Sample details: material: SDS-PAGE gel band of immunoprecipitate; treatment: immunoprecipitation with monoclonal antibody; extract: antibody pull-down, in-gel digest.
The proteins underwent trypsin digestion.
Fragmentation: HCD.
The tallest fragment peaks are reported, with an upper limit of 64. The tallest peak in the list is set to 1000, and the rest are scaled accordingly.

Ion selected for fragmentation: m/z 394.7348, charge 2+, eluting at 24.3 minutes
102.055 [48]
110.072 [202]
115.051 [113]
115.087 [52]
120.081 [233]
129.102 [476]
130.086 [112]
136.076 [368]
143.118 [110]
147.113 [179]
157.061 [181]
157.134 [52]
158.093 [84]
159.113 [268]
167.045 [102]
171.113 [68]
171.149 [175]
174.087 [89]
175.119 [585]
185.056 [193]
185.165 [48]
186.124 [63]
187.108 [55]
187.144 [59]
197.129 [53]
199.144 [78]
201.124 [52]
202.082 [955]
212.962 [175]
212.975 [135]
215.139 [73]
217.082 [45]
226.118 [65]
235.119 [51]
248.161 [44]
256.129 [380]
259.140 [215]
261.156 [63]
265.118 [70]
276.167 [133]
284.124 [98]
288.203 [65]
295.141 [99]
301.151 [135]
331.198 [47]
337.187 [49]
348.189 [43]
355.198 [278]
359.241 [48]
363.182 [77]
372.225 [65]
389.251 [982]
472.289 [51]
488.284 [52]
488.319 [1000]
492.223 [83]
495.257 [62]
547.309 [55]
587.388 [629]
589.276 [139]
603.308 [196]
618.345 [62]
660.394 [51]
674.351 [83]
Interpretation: SNVVITR
Reliability: confident, 99%
Mods: none
Elemental formula: C33H61N11O11
Precursor error: -0.2 ppm
Order taken from the database: S1-N2
Peak annotations: y1-NH3 (158.093), int(VV-CO) (171.149), a2 (174.087), y1 (175.119), b2-NH3 (185.056), int(IT-CO) (187.144), int(IT-H2O) (197.129), int(VV) (199.144), b2 (202.082), int(IT) (215.139), y2-NH3 (259.140), y2 (276.167), b3-NH3 (284.124), b3 (301.151), y3-NH3 (372.225), y3 (389.251), y4 (488.319), y5 (587.388)